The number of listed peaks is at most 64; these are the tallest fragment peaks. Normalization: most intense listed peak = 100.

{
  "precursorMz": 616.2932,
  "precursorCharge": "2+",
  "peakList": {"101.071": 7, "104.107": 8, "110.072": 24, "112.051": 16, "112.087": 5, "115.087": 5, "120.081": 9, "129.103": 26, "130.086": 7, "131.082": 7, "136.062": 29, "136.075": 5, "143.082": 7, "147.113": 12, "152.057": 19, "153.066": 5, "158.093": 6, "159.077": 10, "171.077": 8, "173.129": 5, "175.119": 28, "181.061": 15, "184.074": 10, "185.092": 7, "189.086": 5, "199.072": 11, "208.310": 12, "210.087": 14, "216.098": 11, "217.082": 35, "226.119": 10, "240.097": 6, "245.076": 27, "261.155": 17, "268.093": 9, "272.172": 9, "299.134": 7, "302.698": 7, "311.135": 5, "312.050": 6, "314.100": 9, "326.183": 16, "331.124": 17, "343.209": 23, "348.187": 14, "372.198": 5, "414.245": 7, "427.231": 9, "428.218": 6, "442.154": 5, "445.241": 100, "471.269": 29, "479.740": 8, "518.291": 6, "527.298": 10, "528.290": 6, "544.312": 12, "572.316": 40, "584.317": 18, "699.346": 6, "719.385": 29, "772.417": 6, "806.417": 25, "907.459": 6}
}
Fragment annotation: 101.071 -> Imm-Q, 129.103 -> y1-H2O, 130.086 -> y1-NH3, 147.113 -> y1, 217.082 -> a2, 245.076 -> b2, 261.155 -> y2, 299.134 -> int PSN, 314.100 -> b3-H2O, 331.124 -> int SQD, 348.187 -> y3, 427.231 -> y4-H2O, 428.218 -> y4-NH3, 442.154 -> b4-H2O, 445.241 -> y4, 544.312 -> y5, 772.417 -> y7
Sequence: DESQDLVPSNK (99%)
Modified residues: none | Cleavages seen: 7 of 10 | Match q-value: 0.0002 | Protein: 2,3-bisphosphoglycerate-independent phosphoglycerate mutase (emp-6, Q7S5B2) | Protein positions: 357-367 | Order not fixed by the main ion series: D1-E2, S3-Q4, D5-L6

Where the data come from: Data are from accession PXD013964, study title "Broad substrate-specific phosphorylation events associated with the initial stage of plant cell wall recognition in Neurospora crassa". Organism(s): Neurospora crassa. The sample: strain: FGSC 2489; genotype: wild type; medium: Vogel's salts, pre-grown on 2% sucrose; treatment: glucomannodextrins; dose: 2 mM; time: 2 minute; extract: IMAC phosphopeptide enrichment. Digestion: trypsin. Instrument for these spectra: Q Exactive.